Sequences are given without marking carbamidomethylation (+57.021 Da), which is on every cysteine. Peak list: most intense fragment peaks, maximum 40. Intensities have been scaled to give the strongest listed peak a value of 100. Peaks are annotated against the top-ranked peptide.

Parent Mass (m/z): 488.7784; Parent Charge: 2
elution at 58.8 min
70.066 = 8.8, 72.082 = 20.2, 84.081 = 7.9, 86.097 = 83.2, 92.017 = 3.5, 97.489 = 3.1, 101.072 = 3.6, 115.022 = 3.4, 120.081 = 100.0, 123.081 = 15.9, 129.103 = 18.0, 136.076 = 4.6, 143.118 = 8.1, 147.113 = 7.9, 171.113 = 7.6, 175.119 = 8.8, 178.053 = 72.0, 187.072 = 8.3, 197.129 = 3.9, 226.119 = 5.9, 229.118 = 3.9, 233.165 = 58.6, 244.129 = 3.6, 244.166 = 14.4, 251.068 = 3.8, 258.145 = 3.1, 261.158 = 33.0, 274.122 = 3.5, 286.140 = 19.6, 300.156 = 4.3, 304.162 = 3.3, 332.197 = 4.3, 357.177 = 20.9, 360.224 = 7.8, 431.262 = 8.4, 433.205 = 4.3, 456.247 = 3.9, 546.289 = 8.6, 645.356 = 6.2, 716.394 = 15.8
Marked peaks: 147.113 (y(1)), 360.224 (y(3)), 645.356 (y(6)), 261.158 (b(2)), 332.197 (b(3)), 431.262 (b(4)), 546.289 (b(5)), 716.394 (b(7)), 129.103 (y(1)-H2O), 244.129 (y(2)-NH3), 233.165 (a(2)), 143.118 (internal-AV-CO), 171.113 (internal-AV), 187.072 (internal-DA), 286.140 (internal-AVD), 357.177 (internal-AVDA), 72.082 (immonium V), 84.081 (immonium K-NH3), 86.097 (immonium L/I), 120.081 (immonium F)
Call: FLAVDAVNK
Assignment confidence: very strong, 99%
Lower-ranked matches: none close
Modified residues: none
Elemental formula: C45H73N11O13
Calculated monoisotopic mass: 975.5389 Da
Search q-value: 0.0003
Neutral mass: 975.542 Da

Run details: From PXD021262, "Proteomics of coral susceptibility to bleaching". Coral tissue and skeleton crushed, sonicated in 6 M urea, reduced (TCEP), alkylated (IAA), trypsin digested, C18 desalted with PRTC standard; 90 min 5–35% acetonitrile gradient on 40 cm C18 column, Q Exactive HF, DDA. Conditions of this sample: organism: Montipora capitata; material: coral tissue and skeletal matrix. Protease: trypsin. Fragmentation used: HCD.